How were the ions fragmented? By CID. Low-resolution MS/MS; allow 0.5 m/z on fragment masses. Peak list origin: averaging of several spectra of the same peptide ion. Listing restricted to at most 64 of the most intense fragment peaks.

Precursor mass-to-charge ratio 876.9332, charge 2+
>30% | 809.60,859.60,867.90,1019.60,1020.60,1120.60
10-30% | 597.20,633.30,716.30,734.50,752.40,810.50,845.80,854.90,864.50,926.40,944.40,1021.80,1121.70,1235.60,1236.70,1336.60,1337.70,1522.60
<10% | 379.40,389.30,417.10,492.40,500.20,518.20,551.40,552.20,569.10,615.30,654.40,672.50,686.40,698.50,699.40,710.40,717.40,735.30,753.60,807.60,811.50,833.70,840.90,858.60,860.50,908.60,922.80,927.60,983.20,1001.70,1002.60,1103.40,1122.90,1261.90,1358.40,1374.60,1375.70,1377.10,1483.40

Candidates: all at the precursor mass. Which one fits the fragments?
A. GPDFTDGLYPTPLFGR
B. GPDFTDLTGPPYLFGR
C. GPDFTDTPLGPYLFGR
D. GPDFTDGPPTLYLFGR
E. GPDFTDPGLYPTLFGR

(C)
Ion types: b and y; matched: 11 for A, 13 for B, 18 for C, 11 for D and 11 for E.

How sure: 99%
Annotated peaks: y3 379.40, y4 492.40, y6 752.40, y7 809.60, y9 1019.60, y10 1120.60, y11 1235.60, y12 1336.60, b4 417.10, b5 518.20, b6 633.30, b9 944.40, b13 1374.60, b5-H2O 500.20, b6-H2O 615.30, b7-H2O 716.30, b9-H2O 926.40, a4 389.30, precursor-H2O 2+ 867.90, b7-H2O iso1 717.40, y6 iso1 753.60, y7 iso1 810.50, b9-H2O iso1 927.60, y9 iso1 1020.60, y10 iso1 1121.70, y11 iso1 1236.70, y12 iso1 1337.70